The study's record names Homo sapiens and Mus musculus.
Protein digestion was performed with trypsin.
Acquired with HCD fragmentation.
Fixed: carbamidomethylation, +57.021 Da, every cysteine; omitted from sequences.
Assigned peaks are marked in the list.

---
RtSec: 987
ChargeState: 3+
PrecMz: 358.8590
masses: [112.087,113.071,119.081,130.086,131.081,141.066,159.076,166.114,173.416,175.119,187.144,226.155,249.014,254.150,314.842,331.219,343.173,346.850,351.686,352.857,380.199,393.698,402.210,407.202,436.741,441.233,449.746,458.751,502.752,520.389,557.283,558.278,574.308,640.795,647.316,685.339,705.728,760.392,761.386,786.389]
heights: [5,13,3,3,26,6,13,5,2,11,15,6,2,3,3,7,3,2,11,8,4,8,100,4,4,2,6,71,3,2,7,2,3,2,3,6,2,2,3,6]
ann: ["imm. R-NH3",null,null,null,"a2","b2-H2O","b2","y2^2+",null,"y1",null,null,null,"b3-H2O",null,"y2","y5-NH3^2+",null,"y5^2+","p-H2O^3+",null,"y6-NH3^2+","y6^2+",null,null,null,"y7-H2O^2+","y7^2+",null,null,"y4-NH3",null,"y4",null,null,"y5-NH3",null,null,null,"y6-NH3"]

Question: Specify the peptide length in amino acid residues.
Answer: A total of 9 residues.

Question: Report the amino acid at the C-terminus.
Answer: R = arginine.

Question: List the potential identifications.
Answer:
1. GTITQNERR	very high, 99%

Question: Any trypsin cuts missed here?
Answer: The missed-cleavage count is 1, with no cut after R8.

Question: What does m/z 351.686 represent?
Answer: The ion y5^2+ accounts for m/z 351.686: the last 5 residues (QNERR), charge 2+.

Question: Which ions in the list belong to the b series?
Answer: b2.